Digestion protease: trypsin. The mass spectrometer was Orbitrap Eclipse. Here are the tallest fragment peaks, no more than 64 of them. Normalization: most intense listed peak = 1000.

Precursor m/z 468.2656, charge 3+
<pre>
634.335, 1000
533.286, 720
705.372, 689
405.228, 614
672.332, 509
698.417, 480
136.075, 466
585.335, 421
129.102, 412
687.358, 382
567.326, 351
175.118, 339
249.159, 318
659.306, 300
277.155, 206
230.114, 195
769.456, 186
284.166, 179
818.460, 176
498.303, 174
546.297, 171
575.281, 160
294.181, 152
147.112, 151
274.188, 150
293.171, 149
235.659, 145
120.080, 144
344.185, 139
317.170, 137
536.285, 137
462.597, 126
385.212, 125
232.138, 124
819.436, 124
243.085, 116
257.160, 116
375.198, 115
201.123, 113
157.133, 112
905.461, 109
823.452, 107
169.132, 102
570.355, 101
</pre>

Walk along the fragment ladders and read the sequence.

A neutral mass of 1401.775 Da follows from the precursor at m/z 468.2656 with charge 3+.

Beginning at water plus a proton (19.018), read the y ions from the C-terminus:
y1 175.118: +156.100 = R
y2 274.188: +99.070 = V
y3 405.228: +131.040 = M
y4 533.286: +128.058 = Q
y5 634.335: +101.049 = T
y6 705.372: +71.037 = A
y7 818.460: +113.088 = L/I
Whole peptide (MH+) minus the last y ion: 584.32 = an unread stretch

b series from the N-terminal end, starting value H+ (1.007):
b2 257.160: +256.153 = a gap, perhaps K + Q
b4 498.303: +241.143 = a gap, perhaps L/I + Q
b5 585.335: +87.032 = S
b6 698.417: +113.082 = L/I
b7 769.456: +71.039 = A

Combined: (256.153 Da)(241.143 Da)SLATQMVR. These steps give only the mass of each gap. Any L could be I.

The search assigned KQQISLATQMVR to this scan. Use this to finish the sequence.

KQ weighs 256.154, for the gap of 256.153.
QI weighs 241.143, for the gap of 241.143.
The peptide's calculated mass is 1401.776 Da.

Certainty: 99%
Peak annotations:
b2-H2O++: 120.080
y1: 175.118
internal IS: 201.123
internal TQ: 230.114
b2: 257.160
y2: 274.188
b5-H2O++: 284.166
b5++: 293.171
y6-H2O++: 344.185
y3: 405.228
b4: 498.303
y4: 533.286
b5-H2O: 567.326
b5: 585.335
y5: 634.335
y6-H2O: 687.358
b6: 698.417
y6: 705.372
b7: 769.456
y7: 818.460
Apparently also in the isolation window: GIHVEVPPAEAER, charge 3, m/z 468.58; its peaks: y3 375.198, b5 536.285, y5 575.281, y6 672.332